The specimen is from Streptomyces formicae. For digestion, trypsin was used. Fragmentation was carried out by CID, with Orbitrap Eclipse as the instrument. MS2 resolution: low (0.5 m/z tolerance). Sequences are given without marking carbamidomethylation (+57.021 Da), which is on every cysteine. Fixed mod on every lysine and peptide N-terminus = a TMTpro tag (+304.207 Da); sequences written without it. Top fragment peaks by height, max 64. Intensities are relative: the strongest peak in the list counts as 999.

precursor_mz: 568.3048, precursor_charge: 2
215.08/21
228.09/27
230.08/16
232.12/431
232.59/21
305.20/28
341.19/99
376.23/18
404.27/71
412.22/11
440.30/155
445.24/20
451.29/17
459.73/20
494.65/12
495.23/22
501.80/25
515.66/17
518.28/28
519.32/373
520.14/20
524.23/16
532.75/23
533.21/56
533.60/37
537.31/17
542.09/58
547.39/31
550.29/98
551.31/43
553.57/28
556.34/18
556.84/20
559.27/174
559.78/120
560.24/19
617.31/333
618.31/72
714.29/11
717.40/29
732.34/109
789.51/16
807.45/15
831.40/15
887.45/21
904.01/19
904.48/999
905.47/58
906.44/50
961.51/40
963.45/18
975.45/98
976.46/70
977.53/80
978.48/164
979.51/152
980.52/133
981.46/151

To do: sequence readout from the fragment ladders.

For precursor m/z 568.3048 and charge 2+: neutral mass 1134.595 Da.

y series, reading in from the C-terminus, initial value water plus a proton (19.018):
y2 232.12: +213.10 = possibly G + R, or N + V (order not shown)
y ion 518.28: +286.16 = a stretch of undetermined residues
y ion 617.31: +99.03 = V
y ion 732.34: +115.03 = D
Interval from the last y ion to the full peptide (MH+): 403.26 = V with the terminal +304.21

b series | from N-terminus | start H+ (1.007):
b2 519.32: +518.31 = possibly D + V, or L/I + T, after taking off the terminal +304.21 (order not shown)
b ion 904.48: +385.16 = a stretch of undetermined residues
b ion 961.51: +57.03 = G
Last b -> MH+ - H2O (whole peptide): 156.08 = R

That gives VDV[gap 286.16]GR; these steps do not settle the rest.

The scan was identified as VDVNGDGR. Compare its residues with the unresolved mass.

286.16 = NGD (calculated 286.091)
Total: 1134.595 Da calculated, 1134.595 Da from the precursor.

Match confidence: 99%
Interpreted peaks:
904.48	b6
232.12	y2
519.32	b2
617.31	y6
559.27	parent-H2O(2+)
732.34	y7
905.47	b6 isotope
961.51	b7
518.28	y5
215.08	y2-NH3
887.45	b6-NH3
520.14	b2 isotope